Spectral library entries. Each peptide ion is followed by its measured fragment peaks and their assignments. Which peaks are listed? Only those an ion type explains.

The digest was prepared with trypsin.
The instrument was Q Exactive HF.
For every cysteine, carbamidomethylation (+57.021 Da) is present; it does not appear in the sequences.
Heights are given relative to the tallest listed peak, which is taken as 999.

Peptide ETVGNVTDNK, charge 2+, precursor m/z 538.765
mz 747.357 | height 999 | id y7
mz 261.156 | height 843 | id y2
mz 477.230 | height 811 | id y4
mz 129.102 | height 569 | id y1-H2O
mz 271.140 | height 348 | id int(VGN)
mz 203.103 | height 320 | id a2
mz 173.129 | height 302 | id int(TV-CO)
mz 376.182 | height 284 | id y3
mz 576.298 | height 270 | id y5
mz 846.431 | height 270 | id y8
mz 730.335 | height 245 | id y7-NH3
mz 690.341 | height 225 | id y6
mz 231.097 | height 217 | id b2
mz 244.128 | height 211 | id y2-NH3
mz 172.072 | height 194 | id int(GN)
mz 147.113 | height 189 | id y1
mz 312.154 | height 160 | id b3-H2O
mz 372.187 | height 119 | id int(TVGN)
mz 157.097 | height 109 | id int(VG)
mz 201.123 | height 104 | id int(TV)
mz 243.145 | height 99 | id y2-H2O
mz 130.087 | height 97 | id y1-NH3
mz 483.220 | height 95 | id b5-H2O
mz 359.155 | height 94 | id y3-NH3
mz 460.206 | height 90 | id y4-NH3
mz 369.176 | height 84 | id b4-H2O
Certainty: 99%

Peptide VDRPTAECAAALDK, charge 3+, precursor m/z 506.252
mz 129.102 | height 999 | id y1-H2O
mz 262.138 | height 888 | id y2
mz 133.043 | height 799 | id Imm-C(cam)
mz 769.374 | height 774 | id b7
mz 147.113 | height 743 | id y1
mz 517.295 | height 553 | id y5
mz 375.223 | height 516 | id y3
mz 588.333 | height 494 | id y6
mz 640.340 | height 438 | id b6
mz 371.199 | height 418 | id b3
mz 741.390 | height 410 | id a7
mz 446.263 | height 407 | id y4
mz 303.112 | height 387 | id int(CAA)
mz 612.347 | height 354 | id a6
mz 214.119 | height 348 | id int(AAA)
mz 748.360 | height 341 | id y7
mz 244.130 | height 264 | id y2-H2O
mz 115.087 | height 247 | id int(AA-CO)
mz 143.081 | height 203 | id int(AA)
mz 130.086 | height 175 | id y1-NH3
Certainty: 99%